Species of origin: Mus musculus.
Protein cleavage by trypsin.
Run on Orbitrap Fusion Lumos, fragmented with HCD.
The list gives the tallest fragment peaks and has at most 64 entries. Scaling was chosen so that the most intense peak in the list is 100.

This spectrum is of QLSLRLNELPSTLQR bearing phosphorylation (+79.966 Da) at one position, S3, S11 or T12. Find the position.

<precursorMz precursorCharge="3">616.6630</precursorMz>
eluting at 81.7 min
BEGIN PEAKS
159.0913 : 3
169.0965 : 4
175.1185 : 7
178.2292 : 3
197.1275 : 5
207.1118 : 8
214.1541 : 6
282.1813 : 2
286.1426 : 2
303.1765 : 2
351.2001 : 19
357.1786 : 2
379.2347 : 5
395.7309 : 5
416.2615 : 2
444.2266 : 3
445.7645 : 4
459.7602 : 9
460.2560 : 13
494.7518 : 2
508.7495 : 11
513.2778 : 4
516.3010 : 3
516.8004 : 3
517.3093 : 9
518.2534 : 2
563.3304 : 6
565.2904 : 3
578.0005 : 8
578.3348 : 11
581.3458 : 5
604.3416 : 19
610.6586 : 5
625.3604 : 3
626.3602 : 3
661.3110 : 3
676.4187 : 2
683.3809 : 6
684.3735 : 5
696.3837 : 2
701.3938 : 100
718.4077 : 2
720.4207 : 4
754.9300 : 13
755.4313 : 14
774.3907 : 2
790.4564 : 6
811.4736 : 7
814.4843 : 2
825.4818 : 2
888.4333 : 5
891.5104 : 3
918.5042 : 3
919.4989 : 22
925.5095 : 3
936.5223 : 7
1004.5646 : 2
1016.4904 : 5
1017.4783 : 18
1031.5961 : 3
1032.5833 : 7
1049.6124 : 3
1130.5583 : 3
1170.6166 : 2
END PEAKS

Assigned site S3: QLS[Phospho]LRLNELPSTLQR. The evidence from y(6)++ at 351.2001, y(5) at 604.3416 and y(6) at 701.3938 fits S3 and not S11. ion(s): y(6)++ at 351.2001, y(5) at 604.3416 and y(6) at 701.3938 | fits: S3 | does not fit: T12.

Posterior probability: 99%
Assignments: 175.12: y(1); 214.15: a(2); 303.18: y(2); 351.20: y(6)++; 357.18: internal LNE; 416.26: y(3); 444.23: b(7)-H2O++; 508.75: b(8)-H2O++; 513.28: internal RLNE; 517.31: y(4); 565.29: b(9)-H2O++; 604.34: y(5); 610.66: precursor-H2O+++; 661.31: b(5)-NH3; 683.38: y(6)-H2O; 684.37: y(6)-NH3; 701.39: y(6); 720.42: y(12)++; 754.93: y(13)-H3PO4++; 755.43: y(13)-H3PO4++ iso1; 774.39: b(6)-NH3; 811.47: y(14)-H3PO4++; 814.48: y(7); 888.43: b(7)-NH3; 925.51: y(8)-H2O; 936.52: b(8)-H3PO4; 1016.49: b(8)-H2O; 1017.48: b(8)-NH3; 1049.61: b(9)-H3PO4; 1130.56: b(9)-NH3